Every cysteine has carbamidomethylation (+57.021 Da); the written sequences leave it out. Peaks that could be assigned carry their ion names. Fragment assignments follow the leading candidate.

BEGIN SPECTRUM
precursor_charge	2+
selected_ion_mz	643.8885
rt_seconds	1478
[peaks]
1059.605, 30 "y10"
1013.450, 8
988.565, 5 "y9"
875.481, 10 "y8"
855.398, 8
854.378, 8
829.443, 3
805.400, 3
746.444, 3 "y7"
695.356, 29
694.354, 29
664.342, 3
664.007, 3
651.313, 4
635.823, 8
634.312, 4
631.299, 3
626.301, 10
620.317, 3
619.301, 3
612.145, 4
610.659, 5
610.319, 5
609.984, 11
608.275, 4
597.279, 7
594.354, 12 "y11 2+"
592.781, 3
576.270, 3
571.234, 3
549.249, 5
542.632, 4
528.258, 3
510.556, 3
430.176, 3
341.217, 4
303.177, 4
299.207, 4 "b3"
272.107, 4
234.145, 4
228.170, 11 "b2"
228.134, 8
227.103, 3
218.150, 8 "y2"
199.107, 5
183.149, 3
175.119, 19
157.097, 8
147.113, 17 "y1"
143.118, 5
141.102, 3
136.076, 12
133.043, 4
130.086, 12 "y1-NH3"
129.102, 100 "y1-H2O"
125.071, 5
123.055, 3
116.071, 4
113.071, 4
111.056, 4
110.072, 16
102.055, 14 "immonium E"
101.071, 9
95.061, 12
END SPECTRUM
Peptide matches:
1. VKALESALKEAK | 99%
Mods: none
Formula: C57H103N15O18
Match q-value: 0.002
Neutral mass: 1285.762 Da
Stretches of unproven order: S6-E10

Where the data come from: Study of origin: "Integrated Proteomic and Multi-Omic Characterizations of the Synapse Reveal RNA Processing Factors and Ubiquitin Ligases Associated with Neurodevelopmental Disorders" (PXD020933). The study's record names Homo sapiens and Mus musculus. Sample details: strain: hiPSC-derived induced neurons; material: induced neurons; time: 3 weeks; extract: postsynaptic density fraction. The enzyme used for digestion was trypsin. Instrument: Q Exactive, HCD.